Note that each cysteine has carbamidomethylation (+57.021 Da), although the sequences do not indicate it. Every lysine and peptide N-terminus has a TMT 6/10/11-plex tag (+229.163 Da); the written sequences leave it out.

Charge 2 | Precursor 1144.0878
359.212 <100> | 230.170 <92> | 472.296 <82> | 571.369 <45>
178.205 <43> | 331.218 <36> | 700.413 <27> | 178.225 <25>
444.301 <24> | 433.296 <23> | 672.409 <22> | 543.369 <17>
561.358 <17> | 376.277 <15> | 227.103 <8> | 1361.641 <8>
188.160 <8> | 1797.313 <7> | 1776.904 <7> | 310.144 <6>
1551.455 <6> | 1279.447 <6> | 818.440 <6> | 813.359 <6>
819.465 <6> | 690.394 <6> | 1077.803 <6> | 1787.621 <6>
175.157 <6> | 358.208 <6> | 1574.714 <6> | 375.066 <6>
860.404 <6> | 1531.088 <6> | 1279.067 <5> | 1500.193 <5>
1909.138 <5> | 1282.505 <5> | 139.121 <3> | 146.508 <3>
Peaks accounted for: 359.212 b1 | 230.170 whole tag | 472.296 b2 | 571.369 b3 | 331.218 a1 | 700.413 b4 | 444.301 a2 | 433.296 y2 | 672.409 a4 | 543.369 a3 | 561.358 y3 | 376.277 y1 | 227.103 int(EP) | 690.394 y4
Putative peptide: ELVEPESPTEEQEQGK, 99%
Mods: only the fixed ones; Elemental formula: C92[13C]8H161N21[15N]2O37; Calculated mass: 2286.1633 Da; Error: -1.0 ppm; Backbone bonds with an ion: 8 of 15; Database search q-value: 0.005; Source protein: Smoothelin-like protein 1 (Smtnl1, Q99LM3); Position in protein: 209-224; Protein's organism: Mus musculus; Observed mass: 2286.161 Da

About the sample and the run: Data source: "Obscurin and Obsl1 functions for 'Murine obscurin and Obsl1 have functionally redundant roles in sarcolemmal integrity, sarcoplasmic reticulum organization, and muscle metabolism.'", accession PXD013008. The sample analysed here came from Mus musculus. Sample conditions: run type: fraction series; material: soleus muscle. Protein cleavage by trypsin. Instrument = LTQ Orbitrap Elite; fragmentation = HCD.